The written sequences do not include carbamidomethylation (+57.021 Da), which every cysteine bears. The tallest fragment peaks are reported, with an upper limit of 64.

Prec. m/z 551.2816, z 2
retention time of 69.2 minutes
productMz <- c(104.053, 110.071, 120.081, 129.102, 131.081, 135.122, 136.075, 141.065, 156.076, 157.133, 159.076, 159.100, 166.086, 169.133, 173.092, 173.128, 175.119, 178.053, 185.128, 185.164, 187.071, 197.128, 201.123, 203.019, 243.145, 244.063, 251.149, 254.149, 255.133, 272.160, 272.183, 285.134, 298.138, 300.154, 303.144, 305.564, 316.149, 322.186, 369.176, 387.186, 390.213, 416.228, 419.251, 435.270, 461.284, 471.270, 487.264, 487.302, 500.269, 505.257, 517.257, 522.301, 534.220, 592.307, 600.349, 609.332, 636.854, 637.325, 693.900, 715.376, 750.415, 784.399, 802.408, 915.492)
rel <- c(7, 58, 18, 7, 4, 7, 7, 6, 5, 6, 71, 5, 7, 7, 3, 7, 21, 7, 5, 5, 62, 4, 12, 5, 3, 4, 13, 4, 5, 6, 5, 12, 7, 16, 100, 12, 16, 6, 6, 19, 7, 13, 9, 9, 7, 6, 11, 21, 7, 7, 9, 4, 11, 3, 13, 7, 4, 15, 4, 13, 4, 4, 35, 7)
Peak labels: y1 = 166.086 | y2 = 303.144 | y3 = 416.228 | y4 = 487.264 | y5 = 600.349 | y6 = 715.376 | y7 = 802.408 | y8 = 915.492 | b2 = 187.071 | b3 = 300.154 | b4 = 387.186 | y2-H2O = 285.134 | y7-H2O = 784.399 | b4-H2O = 369.176 | a2 = 159.076 | a3 = 272.160 | AL-CO internal = 157.133 | LS-CO internal = 173.128 | AL internal = 185.128 | LS internal = 201.123 | LH internal = 251.149 | LSD-H2O internal = 298.138 | LSD internal = 316.149 | ALH internal = 322.186 | LALH internal = 435.270 | imm(H) = 110.071 | imm(F) = 120.081
Candidates, best first: {"DALSDLALHF": "very strong, 99%"}
Molecular formula: C50H76N12O16; Error: -1.4 ppm; Protein's organism: Mus musculus; Precursor neutral mass: 1100.549 Da; Termini: one end was not made by the enzyme

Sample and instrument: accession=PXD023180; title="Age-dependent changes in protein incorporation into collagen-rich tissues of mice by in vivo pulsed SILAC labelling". Organism: Mus musculus. Experimental condition: treatment: pulsed SILAC heavy lysine diet. Digestion protease: trypsin. The experiment used HCD for fragmentation.